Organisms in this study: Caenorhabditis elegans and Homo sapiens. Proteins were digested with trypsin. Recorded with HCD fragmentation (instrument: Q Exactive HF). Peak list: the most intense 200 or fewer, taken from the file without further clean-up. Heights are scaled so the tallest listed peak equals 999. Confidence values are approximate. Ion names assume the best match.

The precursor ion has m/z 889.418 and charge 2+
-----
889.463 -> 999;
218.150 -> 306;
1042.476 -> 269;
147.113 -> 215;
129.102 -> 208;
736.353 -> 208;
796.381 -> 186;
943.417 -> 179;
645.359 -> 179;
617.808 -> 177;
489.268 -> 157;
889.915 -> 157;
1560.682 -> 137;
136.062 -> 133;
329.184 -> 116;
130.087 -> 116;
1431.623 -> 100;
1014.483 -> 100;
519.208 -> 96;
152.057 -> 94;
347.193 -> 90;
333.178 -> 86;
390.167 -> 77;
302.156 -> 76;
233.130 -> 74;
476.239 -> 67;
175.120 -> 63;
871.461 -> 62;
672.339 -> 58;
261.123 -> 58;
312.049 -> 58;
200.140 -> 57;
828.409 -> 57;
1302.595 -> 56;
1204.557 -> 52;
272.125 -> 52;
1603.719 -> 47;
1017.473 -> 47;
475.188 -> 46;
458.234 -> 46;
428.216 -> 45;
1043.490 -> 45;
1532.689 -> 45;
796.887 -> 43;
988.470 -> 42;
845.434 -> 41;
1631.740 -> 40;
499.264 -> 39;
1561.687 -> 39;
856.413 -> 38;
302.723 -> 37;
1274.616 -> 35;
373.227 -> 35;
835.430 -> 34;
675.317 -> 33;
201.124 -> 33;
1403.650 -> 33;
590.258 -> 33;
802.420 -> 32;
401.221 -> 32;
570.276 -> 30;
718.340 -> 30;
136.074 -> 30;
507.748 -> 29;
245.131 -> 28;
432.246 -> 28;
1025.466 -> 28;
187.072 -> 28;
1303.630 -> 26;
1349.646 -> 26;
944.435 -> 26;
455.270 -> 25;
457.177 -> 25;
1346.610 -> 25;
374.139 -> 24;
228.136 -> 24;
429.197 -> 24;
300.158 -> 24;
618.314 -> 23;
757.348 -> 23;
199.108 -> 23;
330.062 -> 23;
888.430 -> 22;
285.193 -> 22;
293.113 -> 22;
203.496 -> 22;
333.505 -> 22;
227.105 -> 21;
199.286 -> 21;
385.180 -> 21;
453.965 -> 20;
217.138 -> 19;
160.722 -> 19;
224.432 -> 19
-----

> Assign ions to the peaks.
147.113,y1
218.150,y2
347.193,y3
476.239,y4
736.353,y6
835.430,y7
617.808,y10^2
1349.646,y11
675.317,y11^2
796.381,y13^2
187.072,b2
300.158,b3
429.197,b4
943.417,b8
1042.476,b9
570.276,b10^2
1302.595,b11
1431.623,b12
1560.682,b13
1631.740,b14
129.102,y1-H2O
130.087,y1-NH3
200.140,y2-H2O
201.124,y2-NH3
329.184,y3-H2O
458.234,y4-H2O
718.340,y6-H2O
1025.466,b9-NH3
1014.483,a9
1403.650,a12
1532.689,a13
1603.719,a14
233.130,internal PY-CO
261.123,internal PY
293.113,internal YE
390.167,internal PYE
499.264,internal QRDV
519.208,internal PYEE
136.074,Imm-Y
618.314,y10^2 iso1
796.887,y13^2 iso1
1561.687,b13 iso1

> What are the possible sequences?
ADLEDQRDVPYEEAK, probability 99%